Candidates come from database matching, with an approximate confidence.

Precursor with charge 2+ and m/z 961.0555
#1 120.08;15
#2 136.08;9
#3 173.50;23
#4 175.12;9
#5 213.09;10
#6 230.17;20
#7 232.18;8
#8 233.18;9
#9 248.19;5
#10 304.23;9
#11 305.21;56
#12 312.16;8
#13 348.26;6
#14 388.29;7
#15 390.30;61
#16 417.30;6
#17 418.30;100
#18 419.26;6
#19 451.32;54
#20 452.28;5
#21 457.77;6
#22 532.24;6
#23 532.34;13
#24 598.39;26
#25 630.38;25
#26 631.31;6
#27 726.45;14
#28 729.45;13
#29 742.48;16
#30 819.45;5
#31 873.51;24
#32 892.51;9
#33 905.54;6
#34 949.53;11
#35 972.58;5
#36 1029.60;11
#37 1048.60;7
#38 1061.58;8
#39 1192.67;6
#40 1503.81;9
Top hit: [+304.2071]-LPDVYGVFQFK[+304.2071]
Probability correct: 0.99
Modifications: a TMTpro tag on the N-terminus and a TMTpro tag on K11
Bonds covered: 9 of 10
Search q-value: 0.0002
Order not shown by the fragments: P2-D3
Assigned peaks: y1 (451.32), y2 (598.39), y3 (726.45), y4 (873.51), y5 (972.58), y6 (1029.60), y7 (1192.67), y10 (1503.81), b1 (418.30), b3 (630.38), b4 (729.45), b5 (892.51), b6 (949.53), b7 (1048.60), a1 (390.30), int PD (213.09), int PDV (312.16), int PDVYG (532.24), int PDVYGV (631.31), immonium F (120.08), immonium Y (136.08), whole tag (305.21)

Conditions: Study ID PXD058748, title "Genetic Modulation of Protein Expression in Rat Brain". Species sampled: Rattus norvegicus. Sample details: material: whole brain. enzyme=trypsin. Recorded with HCD fragmentation (instrument: Orbitrap Fusion).